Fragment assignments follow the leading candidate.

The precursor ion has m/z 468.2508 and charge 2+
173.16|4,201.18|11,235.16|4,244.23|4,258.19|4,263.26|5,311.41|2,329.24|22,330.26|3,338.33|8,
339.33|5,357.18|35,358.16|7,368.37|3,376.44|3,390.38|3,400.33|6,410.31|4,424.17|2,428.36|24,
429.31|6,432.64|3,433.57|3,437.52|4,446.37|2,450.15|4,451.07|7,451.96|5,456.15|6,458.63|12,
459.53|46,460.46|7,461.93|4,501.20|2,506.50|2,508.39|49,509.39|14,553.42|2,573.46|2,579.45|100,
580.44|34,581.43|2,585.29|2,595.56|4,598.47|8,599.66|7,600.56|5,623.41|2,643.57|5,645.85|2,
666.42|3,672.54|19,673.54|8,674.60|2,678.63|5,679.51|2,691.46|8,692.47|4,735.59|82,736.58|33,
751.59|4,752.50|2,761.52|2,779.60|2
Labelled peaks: 338.33 (y2) | 508.39 (y4) | 579.45 (y5) | 735.59 (y7) | 201.18 (b2) | 258.19 (b3) | 357.18 (b4) | 428.36 (b5) | 598.47 (b7) | 761.52 (b8) | 410.31 (b5-H2O) | 173.16 (a2) | 329.24 (a4) | 400.33 (a5) | 459.53 (parent-H2O^2) | 358.16 (b4 M+1) | 429.31 (b5 M+1) | 509.39 (y4 M+1) | 580.44 (y5 M+1) | 736.58 (y7 M+1)
Proposed peptide: AEGVAGLYR
Certainty: 99%
Theoretical neutral mass: 934.4872 Da; Explained intensity: 72%; Bond coverage: 6 of 8; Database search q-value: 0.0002; Observed mass: 934.487 Da; Residues the ladder does not order: A1-E2, G6-L7

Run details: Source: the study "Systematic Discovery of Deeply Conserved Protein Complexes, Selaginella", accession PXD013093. Sampled organism(s): Selaginella moellendorffii. Sample details: run type: fraction series; material: green tissue; extract: native protein extract, size exclusion chromatography; fraction: SEC fraction 05. Digestion: trypsin. For these measurements the instrument was Orbitrap Fusion Lumos. Fragments were measured at unit resolution, so match them within 0.5 m/z.